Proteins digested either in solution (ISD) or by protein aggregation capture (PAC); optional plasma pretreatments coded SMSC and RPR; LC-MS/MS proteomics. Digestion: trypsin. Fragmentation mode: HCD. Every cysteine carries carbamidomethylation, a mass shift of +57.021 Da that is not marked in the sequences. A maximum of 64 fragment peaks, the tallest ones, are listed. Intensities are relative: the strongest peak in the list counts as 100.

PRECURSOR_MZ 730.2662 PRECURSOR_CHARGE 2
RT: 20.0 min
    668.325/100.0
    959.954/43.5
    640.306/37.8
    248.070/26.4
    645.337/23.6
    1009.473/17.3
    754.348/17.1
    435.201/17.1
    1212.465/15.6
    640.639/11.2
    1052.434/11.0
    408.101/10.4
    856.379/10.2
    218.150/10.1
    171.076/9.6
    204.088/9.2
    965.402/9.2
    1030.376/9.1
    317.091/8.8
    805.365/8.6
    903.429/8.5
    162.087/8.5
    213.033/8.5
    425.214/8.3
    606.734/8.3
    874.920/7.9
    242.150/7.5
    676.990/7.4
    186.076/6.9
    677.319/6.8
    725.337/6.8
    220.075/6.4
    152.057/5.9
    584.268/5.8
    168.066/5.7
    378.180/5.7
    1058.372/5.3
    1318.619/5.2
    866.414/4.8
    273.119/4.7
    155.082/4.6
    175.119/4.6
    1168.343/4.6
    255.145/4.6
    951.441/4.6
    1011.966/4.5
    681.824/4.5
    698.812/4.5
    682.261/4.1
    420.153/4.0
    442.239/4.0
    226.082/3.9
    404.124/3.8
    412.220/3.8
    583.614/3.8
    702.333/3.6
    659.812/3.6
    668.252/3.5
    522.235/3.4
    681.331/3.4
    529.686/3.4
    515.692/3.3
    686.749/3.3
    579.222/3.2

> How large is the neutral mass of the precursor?
By the relation M = (m/z − 1.00728) × 2, M is 1458.518 Da.

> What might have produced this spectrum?
SCCSCCPLGCAK
Chance of being right: 99%

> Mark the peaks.
y2	218.15
y3	378.18
y4	435.20
y6	645.34
y7	805.37
y8	965.40
y9	1052.43
y10	1212.47
y10^2	606.73
y11^2	686.75
b2	248.07
b3	408.10
a2	220.08

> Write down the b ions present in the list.
b2 and b3.